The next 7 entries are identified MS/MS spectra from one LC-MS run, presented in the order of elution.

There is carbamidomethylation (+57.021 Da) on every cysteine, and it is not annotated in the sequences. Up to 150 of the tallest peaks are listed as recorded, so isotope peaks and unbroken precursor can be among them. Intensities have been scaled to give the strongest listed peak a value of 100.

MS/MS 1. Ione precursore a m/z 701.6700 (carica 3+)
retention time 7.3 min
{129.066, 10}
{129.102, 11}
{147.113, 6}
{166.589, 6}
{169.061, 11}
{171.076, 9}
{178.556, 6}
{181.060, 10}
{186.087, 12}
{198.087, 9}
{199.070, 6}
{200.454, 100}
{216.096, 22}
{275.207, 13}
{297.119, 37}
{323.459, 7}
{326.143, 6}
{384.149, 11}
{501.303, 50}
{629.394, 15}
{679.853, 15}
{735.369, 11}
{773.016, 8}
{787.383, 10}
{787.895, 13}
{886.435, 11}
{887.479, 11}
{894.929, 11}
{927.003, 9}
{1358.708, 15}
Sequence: EGQSQSQSQQQEEKPEKK 0.90
Modified residues: none | Protein: Heat shock protein cognate 5 (408605, A0A7M6ULL9) | Residues whose order the peaks leave open: E1-Q3, S4-Q5, S6-Q7, S8-Q11, P15-E16
Marked peaks:
y4 501.30
b3-18 297.12
int. QS 216.10
y11 1358.71
y5 629.39
y11^2 679.85
y2 275.21
int. GQ 186.09
b4-18 384.15
b2-18 169.06
y1-18 129.10
y12-17^2 735.37
y15-17^2 886.44
y15^2 894.93
y7 887.48
y13^2 787.38
int. QS-18 198.09
y1 147.11

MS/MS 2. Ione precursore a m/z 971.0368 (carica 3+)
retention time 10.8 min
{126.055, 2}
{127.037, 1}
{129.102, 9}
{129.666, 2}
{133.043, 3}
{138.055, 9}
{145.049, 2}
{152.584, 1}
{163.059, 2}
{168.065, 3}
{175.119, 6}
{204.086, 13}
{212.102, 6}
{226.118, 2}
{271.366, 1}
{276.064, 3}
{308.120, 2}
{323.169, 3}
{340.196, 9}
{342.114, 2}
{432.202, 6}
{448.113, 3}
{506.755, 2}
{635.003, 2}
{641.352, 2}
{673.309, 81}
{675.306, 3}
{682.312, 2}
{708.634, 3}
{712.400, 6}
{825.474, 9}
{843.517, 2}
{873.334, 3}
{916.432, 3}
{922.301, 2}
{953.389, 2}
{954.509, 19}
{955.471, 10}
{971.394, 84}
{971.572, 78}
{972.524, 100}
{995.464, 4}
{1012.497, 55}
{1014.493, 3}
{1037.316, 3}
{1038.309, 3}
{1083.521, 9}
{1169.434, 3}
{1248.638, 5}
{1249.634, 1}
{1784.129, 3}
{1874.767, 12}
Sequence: CDGDKDCADGSDEENCAPNKPGSPCR 0.90
Modified residues: only the fixed ones | Protein: Basement membrane-specific heparan sulfate proteoglycan core protein isoform X32 (LOC409722, A0A7M7MMJ1) | Residues whose order the peaks leave open: C1-D2, G3-D4, K5-A8, G10-A17, P18-K20, P21-S23, P24-C25
Marked peaks:
y6 673.31
y9 1012.50
y17 1874.77
int. PNK 340.20
y1 175.12
y3 432.20
int. PN 212.10
y9-17 995.46
b9 1037.32
b4 448.11
b2 276.06
a1 133.04
b8 922.30
y9^2 506.76

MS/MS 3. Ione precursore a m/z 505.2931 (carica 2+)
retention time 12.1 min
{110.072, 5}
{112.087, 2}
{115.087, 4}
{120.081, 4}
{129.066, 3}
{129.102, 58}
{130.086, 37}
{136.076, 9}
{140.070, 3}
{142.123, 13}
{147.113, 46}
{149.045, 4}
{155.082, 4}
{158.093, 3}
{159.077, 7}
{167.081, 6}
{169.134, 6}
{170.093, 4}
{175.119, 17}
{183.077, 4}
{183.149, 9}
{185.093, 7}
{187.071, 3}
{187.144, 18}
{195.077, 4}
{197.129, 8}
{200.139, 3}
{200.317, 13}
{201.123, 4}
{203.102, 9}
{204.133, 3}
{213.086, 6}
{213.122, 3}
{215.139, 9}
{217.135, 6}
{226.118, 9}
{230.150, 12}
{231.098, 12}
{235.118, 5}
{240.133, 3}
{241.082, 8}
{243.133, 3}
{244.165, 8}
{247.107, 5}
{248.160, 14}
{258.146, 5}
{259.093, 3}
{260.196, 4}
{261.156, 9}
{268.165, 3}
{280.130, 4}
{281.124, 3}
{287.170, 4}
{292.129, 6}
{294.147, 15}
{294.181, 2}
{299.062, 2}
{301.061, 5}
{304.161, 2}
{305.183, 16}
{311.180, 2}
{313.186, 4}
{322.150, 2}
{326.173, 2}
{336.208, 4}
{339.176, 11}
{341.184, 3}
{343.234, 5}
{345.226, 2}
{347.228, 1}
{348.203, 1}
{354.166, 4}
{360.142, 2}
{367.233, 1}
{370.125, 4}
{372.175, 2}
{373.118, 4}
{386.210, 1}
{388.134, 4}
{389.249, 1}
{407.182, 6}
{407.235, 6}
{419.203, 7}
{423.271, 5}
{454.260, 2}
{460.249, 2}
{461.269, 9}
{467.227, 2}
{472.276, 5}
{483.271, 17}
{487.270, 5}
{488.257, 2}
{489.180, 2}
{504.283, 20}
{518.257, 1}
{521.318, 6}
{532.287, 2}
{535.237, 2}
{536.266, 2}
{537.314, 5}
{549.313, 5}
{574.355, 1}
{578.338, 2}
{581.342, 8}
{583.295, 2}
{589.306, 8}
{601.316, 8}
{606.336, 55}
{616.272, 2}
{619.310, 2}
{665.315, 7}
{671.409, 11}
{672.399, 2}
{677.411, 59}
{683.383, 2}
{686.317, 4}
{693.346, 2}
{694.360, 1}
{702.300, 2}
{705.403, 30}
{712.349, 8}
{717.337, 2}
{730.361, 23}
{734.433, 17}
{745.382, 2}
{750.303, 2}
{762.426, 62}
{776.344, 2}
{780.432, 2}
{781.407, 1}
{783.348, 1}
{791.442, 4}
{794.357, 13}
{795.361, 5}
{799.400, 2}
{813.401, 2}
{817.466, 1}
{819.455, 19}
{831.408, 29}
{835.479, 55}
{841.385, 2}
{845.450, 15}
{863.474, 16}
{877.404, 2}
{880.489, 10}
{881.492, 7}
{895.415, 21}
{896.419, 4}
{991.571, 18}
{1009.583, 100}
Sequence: (-17.03)-QARPLGVGTK 0.99
Modified residues: cyclisation to pyroglutamate on the N-terminus | Protein: ATP synthase subunit gamma (552699, A0A7M7RBY2) | Residues whose order the peaks leave open: Q1-A2
Marked peaks:
precursor 1009.58
b8 762.43
a7 677.41
y1-18 129.10
b6 606.34
a9 835.48
y1 147.11
y1-17 130.09
b7 705.40
a8 734.43
b9 863.47
y3 305.18
y2 248.16
y2-18 230.15
b3 339.18
y7 671.41
y5 461.27
b6-17 589.31
b4-17 419.20
a5 521.32
int. VGT 258.15
b5 549.31
a2 155.08
y7^2 336.21
y3-18 287.17
b2 183.08
int. VGT-18 240.13
int. PLG 268.17
immonium R-17 112.09
a6 578.34
b5-17 532.29
a3 311.18
b3-17 322.15
y6 574.36
int. PLGV 367.23

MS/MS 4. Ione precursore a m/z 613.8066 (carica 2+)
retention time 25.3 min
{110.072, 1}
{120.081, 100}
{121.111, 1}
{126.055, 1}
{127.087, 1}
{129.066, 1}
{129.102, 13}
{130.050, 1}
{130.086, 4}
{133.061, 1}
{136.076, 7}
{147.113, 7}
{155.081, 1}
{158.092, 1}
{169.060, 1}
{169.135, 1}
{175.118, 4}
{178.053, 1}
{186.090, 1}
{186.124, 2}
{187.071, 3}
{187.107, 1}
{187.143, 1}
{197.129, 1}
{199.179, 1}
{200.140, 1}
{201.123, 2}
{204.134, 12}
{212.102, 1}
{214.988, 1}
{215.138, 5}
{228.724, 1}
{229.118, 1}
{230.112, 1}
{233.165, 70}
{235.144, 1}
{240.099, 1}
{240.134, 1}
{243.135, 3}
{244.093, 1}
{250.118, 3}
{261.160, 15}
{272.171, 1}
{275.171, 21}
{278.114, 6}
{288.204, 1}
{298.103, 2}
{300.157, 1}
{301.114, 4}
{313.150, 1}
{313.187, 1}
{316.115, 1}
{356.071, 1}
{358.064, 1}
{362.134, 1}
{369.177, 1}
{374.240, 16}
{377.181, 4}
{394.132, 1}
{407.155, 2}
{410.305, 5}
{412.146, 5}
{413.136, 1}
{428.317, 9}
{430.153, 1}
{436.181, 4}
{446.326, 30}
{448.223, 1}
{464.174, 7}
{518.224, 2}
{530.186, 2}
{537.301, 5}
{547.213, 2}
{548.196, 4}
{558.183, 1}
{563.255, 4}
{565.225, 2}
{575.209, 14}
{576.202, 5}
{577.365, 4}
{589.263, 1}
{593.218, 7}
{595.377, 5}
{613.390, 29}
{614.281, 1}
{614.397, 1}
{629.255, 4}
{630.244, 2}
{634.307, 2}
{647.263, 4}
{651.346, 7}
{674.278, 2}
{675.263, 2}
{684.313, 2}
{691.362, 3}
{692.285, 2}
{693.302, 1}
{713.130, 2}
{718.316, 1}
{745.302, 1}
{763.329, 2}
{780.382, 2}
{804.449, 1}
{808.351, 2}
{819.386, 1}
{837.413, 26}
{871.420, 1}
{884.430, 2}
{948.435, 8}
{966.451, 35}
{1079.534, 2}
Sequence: FLEGENYVAGK 0.99
Modified residues: none | Protein: Glutathione S-transferase D1 isoform X1 (409490, A0A7M7GUY7) | Residues whose order the peaks leave open: none
Marked peaks:
immonium F 120.08
a2 233.17
y9 966.45
y8 837.41
y3 275.17
y4 374.24
b2 261.16
y1-18 129.10
y2 204.13
y9-18 948.44
y1 147.11
y6 651.35
int. GENY 464.17
immonium Y 136.08
int. NY 278.11
y5 537.30
int. LE-28 215.14
int. NYV 377.18
y1-17 130.09
int. GEN 301.11
int. NY-28 250.12
int. LE 243.14
int. EG 187.07
y2-18 186.12
int. EGE-18 298.10
y10 1079.53
y7 780.38
int. ENY 407.16
int. AG 129.07
int. EN 244.09
int. EGEN 430.15
int. EG-18 169.06
int. LEG 300.16
y2-17 187.11
int. EGE 316.12

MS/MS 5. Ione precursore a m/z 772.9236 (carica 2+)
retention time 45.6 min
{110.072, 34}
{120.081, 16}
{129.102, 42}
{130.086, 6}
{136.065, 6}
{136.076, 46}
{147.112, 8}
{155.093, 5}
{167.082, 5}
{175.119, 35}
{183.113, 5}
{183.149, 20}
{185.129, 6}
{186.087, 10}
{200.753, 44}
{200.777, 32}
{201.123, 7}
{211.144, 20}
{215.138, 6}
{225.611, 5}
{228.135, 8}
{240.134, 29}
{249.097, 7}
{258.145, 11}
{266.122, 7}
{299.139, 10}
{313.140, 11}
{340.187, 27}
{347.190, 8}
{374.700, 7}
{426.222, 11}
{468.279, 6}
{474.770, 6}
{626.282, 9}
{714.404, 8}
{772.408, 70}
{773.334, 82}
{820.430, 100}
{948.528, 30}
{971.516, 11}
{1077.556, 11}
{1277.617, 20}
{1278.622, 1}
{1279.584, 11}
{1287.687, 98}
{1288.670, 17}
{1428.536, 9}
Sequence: SGIPLEKPSFSLNR 0.90
Modified residues: none | Protein: 3-ketoacyl-CoA thiolase, mitochondrial (408291, A0A7M7R2I6) | Residues whose order the peaks leave open: S1-I3, P4-L5, P8-N13
Marked peaks:
y7 820.43
y11 1287.69
y1 175.12
y8 948.53
b3-18 240.13
int. PLE 340.19
int. IP 211.14
int. IP-28 183.15
immonium F 120.08
y9 1077.56
b3 258.15
int. LN 228.14
int. SL 201.12
y8^2 474.77
b5 468.28
int. SL-18 183.11

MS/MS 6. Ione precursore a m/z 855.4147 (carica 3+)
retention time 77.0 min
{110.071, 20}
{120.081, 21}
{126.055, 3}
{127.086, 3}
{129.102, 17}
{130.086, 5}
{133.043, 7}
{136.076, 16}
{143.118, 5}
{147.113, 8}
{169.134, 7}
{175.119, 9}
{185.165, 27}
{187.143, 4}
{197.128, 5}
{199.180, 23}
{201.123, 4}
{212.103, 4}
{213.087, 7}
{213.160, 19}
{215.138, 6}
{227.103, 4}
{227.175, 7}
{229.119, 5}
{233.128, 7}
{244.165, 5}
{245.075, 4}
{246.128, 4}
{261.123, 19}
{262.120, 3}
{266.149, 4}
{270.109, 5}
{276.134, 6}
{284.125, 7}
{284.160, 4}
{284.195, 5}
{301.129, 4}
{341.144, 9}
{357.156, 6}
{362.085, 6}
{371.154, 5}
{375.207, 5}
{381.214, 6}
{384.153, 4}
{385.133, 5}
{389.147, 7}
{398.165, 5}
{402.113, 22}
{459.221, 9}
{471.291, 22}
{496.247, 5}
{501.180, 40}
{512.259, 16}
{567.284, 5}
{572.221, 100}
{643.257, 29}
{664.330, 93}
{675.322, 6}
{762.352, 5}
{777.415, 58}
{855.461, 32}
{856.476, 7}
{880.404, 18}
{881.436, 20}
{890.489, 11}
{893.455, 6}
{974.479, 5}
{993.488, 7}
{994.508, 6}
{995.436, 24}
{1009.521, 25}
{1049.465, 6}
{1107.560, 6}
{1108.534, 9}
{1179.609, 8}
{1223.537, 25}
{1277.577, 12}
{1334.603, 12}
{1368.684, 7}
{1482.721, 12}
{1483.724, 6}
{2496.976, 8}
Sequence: NFIHYSETGLDGPDQILPADSFK 0.99
Modified residues: none | Protein: long-chain-fatty-acid--CoA ligase (551837, A0A7M7H593) | Residues whose order the peaks leave open: N1-F2, E7-G9, L10-D11, P13-Q15, S21-F22
Marked peaks:
y6 664.33
y7 777.42
immonium F 120.08
immonium H 110.07
y1-18 129.10
immonium Y 136.08
b4 512.26
b12 1334.60
b11 1277.58
y8 890.49
int. PDQ 341.14
y1 147.11
int. PAD 284.13
y3 381.21
b9 1049.47
b5 675.32
int. GPDQ 398.17
y1-17 130.09
int. DGP 270.11
y5 567.28
b3 375.21
b6 762.35
int. DGPD 385.13
y4 496.25
int. PADS 371.15
b2 262.12

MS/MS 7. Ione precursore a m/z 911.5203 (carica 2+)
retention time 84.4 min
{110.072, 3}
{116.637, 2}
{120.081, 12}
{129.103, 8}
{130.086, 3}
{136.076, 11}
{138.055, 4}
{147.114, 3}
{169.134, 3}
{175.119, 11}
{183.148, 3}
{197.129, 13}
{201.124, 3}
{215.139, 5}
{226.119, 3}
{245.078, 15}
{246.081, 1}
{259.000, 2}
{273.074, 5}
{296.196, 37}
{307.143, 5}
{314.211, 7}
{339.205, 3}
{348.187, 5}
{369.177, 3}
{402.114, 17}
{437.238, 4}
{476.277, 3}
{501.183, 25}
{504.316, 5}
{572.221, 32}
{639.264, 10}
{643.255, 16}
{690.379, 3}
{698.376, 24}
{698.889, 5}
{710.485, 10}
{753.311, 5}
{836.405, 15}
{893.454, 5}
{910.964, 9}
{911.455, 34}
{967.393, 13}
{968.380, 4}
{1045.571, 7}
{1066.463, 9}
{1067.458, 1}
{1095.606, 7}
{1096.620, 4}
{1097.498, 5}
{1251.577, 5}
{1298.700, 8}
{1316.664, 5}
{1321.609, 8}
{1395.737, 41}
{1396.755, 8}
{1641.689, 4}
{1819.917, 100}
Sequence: LTVLPPEIGNLDLVSNK 0.90
Modified residues: none | Protein: Ras suppressor protein 1 isoform X1 (LOC412148, A0A7M7GLL7) | Residues whose order the peaks leave open: L1-T2, P6-V14, S15-N16
Marked peaks:
y13 1395.74
b3-18 296.20
y13^2 698.38
b2-18 197.13
y1-18 129.10
y12 1298.70
b3 314.21
y3 348.19
b2 215.14
int. LPPE 437.24
y1-17 130.09
y1 147.11

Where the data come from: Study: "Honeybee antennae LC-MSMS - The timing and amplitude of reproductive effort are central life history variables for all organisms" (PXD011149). organism=Apis mellifera. Peptides were produced with trypsin as the protease. The instrument was Q Exactive.